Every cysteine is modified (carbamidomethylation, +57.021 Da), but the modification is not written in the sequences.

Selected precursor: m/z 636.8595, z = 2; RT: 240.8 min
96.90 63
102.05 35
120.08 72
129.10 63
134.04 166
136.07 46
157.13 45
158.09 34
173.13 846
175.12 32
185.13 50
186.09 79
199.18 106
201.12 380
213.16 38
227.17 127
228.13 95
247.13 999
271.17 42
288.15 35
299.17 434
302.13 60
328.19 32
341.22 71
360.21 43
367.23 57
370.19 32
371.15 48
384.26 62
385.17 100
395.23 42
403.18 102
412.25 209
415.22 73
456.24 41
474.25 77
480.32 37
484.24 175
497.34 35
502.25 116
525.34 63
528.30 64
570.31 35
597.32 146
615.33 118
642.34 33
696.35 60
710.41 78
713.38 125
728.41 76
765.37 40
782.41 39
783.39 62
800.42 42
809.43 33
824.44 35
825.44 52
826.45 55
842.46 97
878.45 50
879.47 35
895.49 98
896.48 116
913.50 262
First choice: SLSDVLLNAILD, 90%
Calculated monoisotopic mass: 1271.6973 Da; Matched intensity: 78%; Order taken from the database: S1-L2
Assignments: {"y2": 247.13, "a2": 173.13, "int(LNA)": 299.17, "b2": 201.12, "b9": 913.50, "int(LLNA)": 412.25, "b5-18": 484.24, "y1": 134.04, "b6-18": 597.32, "int(LL)": 227.17, "b6": 615.33, "b5": 502.25, "int(LL-28)": 199.18, "b4": 403.18, "b4-18": 385.17, "b9-18": 895.49, "b8": 842.46, "int(LN)": 228.13, "int(NA)": 186.09, "b7-18": 710.41, "a5": 474.25, "b7": 728.41, "int(LSDV)": 415.22, "int(LLN)": 341.22, "int(SDV)": 302.13, "b8-17": 825.44, "int(AI)": 185.13, "int(AI-28)": 157.13, "y3": 360.21, "int(VL)": 213.16, "b8-18": 824.44, "b3": 288.15, "int(NA-28)": 158.09, "int(DVL)": 328.19}

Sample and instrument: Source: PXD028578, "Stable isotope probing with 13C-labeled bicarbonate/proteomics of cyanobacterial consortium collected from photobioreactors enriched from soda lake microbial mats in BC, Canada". Sample conditions: organism: cyanobacterial consortium (Candidatus Phormidium alkaliphilum with heterotrophic bacteria); material: cell pellet; treatment: 13C-bicarbonate (2% 13C); setting: stirred photobioreactor, 16:8 h light:dark. Proteolysis was carried out with trypsin. Data were collected with HCD fragmentation on Q Exactive.